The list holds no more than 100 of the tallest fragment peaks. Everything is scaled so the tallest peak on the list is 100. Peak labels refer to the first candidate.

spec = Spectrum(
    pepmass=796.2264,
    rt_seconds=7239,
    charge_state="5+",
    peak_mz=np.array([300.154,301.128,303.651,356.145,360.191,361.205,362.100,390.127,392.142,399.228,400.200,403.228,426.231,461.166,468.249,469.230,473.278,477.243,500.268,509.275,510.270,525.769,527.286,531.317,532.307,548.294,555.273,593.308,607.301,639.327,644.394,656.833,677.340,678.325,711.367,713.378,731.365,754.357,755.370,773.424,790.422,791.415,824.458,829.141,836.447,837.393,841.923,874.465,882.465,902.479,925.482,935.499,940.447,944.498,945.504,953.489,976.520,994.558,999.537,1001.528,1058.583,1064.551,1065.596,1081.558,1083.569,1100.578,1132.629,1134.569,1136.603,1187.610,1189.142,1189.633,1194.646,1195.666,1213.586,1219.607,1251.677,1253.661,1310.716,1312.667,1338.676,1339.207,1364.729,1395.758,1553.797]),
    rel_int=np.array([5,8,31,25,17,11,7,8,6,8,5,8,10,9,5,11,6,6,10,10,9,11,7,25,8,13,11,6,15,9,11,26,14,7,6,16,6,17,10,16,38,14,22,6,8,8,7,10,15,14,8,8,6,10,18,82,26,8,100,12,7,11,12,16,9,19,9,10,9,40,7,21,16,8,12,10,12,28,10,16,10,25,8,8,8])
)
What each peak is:
- internal-PEE, 356.145
- internal-PYV, 360.191
- y3, 361.205
- internal-ISTP, 399.228
- b8-NH3^2+, 469.230
- internal-PYVI, 473.278
- y9^2+, 500.268
- y5, 531.317
- y6, 644.394
- b6, 678.325
- b7, 791.415
- b21^3+, 836.447
- y8, 902.479
- y9, 999.537
- y10-NH3, 1083.569
- y10, 1100.578
- b19^2+, 1132.629
- y11, 1187.610
- b20^2+, 1189.633
- b22^2+, 1310.716
- b23^2+, 1339.207
- b24^2+, 1395.758
Candidate: AGPHK(cm)EIYPYVIQELRPTLNELGISTPEELGLDKV
Confidence: speculative
Close rivals: none

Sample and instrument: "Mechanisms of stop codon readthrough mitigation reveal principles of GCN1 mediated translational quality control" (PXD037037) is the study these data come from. The study's record names Caenorhabditis elegans and Homo sapiens. Worm lysates were used for GFP-Trap or UV-crosslinked biotinylated-probe mRNA pull-down. Bound proteins were digested on-bead with the iST kit (trypsin) and measured label-free on a Q Exactive HF. Proteins were cut into peptides with trypsin. Run on Q Exactive HF, fragmented with HCD.